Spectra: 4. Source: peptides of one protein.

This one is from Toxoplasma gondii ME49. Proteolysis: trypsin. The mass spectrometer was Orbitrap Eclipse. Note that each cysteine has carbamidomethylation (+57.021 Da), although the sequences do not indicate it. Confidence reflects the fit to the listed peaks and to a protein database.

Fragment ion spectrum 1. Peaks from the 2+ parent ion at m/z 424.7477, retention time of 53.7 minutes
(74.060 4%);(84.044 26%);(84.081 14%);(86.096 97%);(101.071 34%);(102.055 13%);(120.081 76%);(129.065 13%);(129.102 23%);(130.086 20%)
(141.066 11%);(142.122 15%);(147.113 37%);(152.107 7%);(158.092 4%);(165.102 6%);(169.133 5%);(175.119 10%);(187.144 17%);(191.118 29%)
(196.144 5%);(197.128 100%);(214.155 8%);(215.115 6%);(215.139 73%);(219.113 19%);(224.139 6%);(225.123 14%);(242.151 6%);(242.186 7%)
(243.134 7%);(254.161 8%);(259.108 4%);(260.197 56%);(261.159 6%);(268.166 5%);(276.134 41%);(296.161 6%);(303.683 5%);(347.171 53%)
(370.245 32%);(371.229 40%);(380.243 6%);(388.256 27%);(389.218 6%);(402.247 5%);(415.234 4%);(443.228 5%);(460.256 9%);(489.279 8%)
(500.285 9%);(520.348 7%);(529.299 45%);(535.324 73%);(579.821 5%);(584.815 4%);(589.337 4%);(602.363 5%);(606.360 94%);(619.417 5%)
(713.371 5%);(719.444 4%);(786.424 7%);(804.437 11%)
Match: ELAFQIK, very high
Fragment assignments:
84.044 imm. E-H2O
84.081 imm. K-NH3
86.096 imm. L/I
101.071 imm. Q
102.055 a1
120.081 imm. F
129.102 y1-H2O
130.086 y1-NH3
147.113 y1
191.118 internal-AF-CO
214.155 internal-QI-CO
215.139 a2
219.113 internal-AF
225.123 b2-H2O
242.151 internal-QI
242.186 y2-H2O
243.134 b2
260.197 y2
268.166 y4^2
276.134 internal-FQ
296.161 b3-H2O
303.683 y5^2
347.171 internal-AFQ
370.245 y3-H2O
371.229 y3-NH3
388.256 y3
389.218 internal-FQI
443.228 b4-H2O
460.256 internal-LAFQ
535.324 y4
589.337 y5-NH3
606.360 y5
719.444 y6

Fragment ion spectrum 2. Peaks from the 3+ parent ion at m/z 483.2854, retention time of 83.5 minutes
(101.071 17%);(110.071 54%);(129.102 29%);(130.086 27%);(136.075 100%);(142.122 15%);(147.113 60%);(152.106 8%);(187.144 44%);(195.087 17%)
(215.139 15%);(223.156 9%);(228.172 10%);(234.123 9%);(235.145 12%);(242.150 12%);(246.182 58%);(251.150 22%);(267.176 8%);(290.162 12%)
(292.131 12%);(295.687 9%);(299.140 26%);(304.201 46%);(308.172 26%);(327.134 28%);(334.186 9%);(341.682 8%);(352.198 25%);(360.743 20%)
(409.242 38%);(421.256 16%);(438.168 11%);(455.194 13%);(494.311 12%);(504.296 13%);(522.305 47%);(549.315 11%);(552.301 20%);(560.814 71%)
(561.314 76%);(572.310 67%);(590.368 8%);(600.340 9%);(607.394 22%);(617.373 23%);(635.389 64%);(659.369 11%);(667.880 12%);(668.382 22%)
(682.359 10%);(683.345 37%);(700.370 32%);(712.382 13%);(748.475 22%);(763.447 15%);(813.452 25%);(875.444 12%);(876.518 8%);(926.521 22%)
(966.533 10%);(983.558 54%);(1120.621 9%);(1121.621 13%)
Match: LTLHGLLQYYVK, high
Fragment assignments:
101.071 imm. Q
110.071 imm. H
129.102 y1-H2O
130.086 y1-NH3
136.075 imm. Y
147.113 y1
187.144 a2
195.087 internal-HG
215.139 b2
223.156 internal-LH-CO
228.172 y2-H2O
242.150 internal-LQ
246.182 y2
251.150 internal-LH
292.131 internal-QY
299.140 internal-YY-CO
308.172 internal-LHG
327.134 internal-YY
334.186 internal-TLH-H2O
352.198 internal-TLH
409.242 y3
421.256 internal-LHGL
455.194 internal-QYY
494.311 a5
504.296 b5-H2O
522.305 b5
552.301 y9-NH3^2
560.814 y9^2
561.314 y9^2 13C
572.310 y4
607.394 a6
617.373 b6-H2O
635.389 b6
659.369 y11-NH3^2
667.880 y11^2
683.345 y5-NH3
700.370 y5
748.475 b7
813.452 y6
966.533 y8-NH3
983.558 y8
1120.621 y9

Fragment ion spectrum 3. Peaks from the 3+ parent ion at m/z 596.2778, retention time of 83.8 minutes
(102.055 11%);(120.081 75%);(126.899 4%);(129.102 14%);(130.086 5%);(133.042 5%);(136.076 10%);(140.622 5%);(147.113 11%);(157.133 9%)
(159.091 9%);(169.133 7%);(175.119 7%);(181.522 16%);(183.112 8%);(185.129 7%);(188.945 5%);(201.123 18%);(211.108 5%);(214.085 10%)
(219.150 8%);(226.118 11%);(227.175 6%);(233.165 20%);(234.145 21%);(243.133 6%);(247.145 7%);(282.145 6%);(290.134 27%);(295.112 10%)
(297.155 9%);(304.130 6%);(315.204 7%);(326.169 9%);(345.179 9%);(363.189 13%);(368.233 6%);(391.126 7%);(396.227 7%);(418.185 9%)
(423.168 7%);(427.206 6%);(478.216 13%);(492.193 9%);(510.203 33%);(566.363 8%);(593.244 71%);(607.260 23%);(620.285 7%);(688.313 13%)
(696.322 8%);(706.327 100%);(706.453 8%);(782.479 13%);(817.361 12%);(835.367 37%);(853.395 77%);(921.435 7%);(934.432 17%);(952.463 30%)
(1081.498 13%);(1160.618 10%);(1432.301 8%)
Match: FM(ox)QSPVEVFIDDESK, very high
Fragment assignments:
102.055 imm. E
120.081 imm. F
129.102 y1-H2O
130.086 y1-NH3
147.113 y1
219.150 internal-VF-CO
234.145 y2
247.145 internal-VF
295.112 b2
326.169 internal-PVE
345.179 y3-H2O
363.189 y3
423.168 b3
427.206 y7^2
478.216 y4
492.193 b4-H2O
510.203 b4
593.244 y5
607.260 b5
688.313 b6-H2O
706.327 b6
817.361 b7-H2O
835.367 b7
853.395 y7
934.432 b8
952.463 y8
1081.498 b9

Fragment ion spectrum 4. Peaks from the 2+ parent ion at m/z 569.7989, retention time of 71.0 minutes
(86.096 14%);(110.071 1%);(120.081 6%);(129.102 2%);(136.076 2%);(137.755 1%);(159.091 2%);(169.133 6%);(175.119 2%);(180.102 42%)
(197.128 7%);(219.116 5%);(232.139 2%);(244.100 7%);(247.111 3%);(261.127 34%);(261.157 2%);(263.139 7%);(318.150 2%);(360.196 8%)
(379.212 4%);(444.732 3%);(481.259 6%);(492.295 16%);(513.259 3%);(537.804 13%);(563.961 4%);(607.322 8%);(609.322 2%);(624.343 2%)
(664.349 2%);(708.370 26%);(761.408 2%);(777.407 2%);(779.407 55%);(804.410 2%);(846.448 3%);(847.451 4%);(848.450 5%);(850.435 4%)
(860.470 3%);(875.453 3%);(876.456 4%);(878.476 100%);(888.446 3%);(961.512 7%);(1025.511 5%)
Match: IM(ox)VATDLFGR, very high
Fragment assignments:
86.096 imm. L/I
120.081 imm. F
175.119 y1
197.128 b2-CH4SO
219.116 internal-M(ox)V-CO
232.139 y2
247.111 internal-M(ox)V
261.127 b2
318.150 internal-M(ox)VA
360.196 b3
379.212 y3
481.259 y9-CH4SO^2
492.295 y4
513.259 y9^2
537.804 p-CH4SO^2
607.322 y5
708.370 y6
779.407 y7
860.470 y8-H2O
878.476 y8
961.512 y9-CH4SO
1025.511 y9

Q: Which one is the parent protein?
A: RNA helicase (DDX39, A0A125YNR2).

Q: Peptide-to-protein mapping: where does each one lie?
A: ELAFQIK (130-136), FMQSPVEVFIDDESK (250-264), LTLHGLLQYYVK (265-276), IMVATDLFGR (348-357).

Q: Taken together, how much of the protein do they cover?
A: 10% coverage, from 44 of 434 residues.